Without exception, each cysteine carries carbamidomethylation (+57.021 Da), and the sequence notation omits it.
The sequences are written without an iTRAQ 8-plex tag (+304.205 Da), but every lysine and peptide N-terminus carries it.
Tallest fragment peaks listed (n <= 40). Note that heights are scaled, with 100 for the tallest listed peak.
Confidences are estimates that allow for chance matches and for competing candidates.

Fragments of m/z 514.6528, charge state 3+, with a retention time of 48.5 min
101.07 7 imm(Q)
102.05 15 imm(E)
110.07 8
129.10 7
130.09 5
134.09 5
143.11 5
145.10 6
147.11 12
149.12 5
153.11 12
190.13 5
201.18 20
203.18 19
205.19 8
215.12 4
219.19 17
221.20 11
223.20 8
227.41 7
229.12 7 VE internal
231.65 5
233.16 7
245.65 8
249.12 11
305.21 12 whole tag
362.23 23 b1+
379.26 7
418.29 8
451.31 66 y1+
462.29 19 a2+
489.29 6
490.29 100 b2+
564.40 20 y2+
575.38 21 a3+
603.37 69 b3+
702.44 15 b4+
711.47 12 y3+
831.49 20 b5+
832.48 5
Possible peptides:
- GQLVEFLK	99%
Share of listed intensity explained: 65%
Backbone bonds with an ion: 7 of 7
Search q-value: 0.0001
Precursor neutral mass: 1540.937 Da
Residues the ladder does not order: none

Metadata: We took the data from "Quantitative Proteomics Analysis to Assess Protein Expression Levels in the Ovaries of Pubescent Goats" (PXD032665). Derived from Capra hircus. Sample details: strain: Anhui white goat; material: ovary; itraq mix: prepubertal and pubertal ovaries. Peptides were produced with trypsin as the protease. The instrument in this experiment was Q Exactive HF.